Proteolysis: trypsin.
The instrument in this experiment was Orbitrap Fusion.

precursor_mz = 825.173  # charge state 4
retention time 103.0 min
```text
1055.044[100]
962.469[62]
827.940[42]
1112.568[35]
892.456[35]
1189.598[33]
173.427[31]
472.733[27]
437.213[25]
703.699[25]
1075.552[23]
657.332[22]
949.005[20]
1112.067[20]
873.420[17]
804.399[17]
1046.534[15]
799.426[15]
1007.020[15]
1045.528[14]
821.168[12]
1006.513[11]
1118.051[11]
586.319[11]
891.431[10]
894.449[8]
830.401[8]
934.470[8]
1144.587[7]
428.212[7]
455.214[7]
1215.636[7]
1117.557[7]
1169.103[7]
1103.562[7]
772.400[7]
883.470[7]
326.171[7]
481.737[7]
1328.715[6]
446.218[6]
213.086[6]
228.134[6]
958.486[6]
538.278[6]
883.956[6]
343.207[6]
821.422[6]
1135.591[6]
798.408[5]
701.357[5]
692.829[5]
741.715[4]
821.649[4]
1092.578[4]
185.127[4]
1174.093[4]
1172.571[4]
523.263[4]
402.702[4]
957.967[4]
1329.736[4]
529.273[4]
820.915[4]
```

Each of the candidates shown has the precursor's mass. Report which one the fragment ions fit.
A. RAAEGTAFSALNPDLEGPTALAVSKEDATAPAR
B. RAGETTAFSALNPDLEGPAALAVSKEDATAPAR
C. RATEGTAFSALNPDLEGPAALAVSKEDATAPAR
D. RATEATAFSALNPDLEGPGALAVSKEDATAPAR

Candidate A. b and y ions matched to peaks: 28 for A, 9 for B, 9 for C and 11 for D.

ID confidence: confident
Interpreted peaks:
185.127	int(AL)
213.086	int(PD)
228.134	int(LN)
326.171	int(PDL)
343.207	y3
402.702	b8^2+
437.213	b9-H2O^2+
446.218	b9^2+
455.214	int(PDLE)
472.733	b10-H2O^2+
481.737	b10^2+
523.263	y10^2+
529.273	b11-H2O^2+
538.278	b11^2+
657.332	b7
692.829	b14-NH3^2+
701.357	y7
703.699	y21^3+
741.715	y22^3+
799.426	y16^2+
804.399	b8
820.915	precursor-NH3^4+
821.168	precursor-NH3^4+ 13C
821.422	precursor-NH3^4+ 13C2
827.940	y17^2+
830.401	y8
873.420	b9-H2O
883.470	y18-H2O^2+
883.956	y18-NH3^2+
891.431	b9
892.456	y18^2+
934.470	a10
949.005	y19^2+
958.486	y9
962.469	b10
1006.513	y20^2+
1007.020	y20^2+ 13C
1045.528	y10
1046.534	y21-NH3^2+
1055.044	y21^2+
1075.552	b11
1103.562	y22-NH3^2+
1112.067	y22^2+
1112.568	y22^2+ 13C
1144.587	y11
1172.571	b12-NH3
1189.598	b12
1215.636	y12
1328.715	y13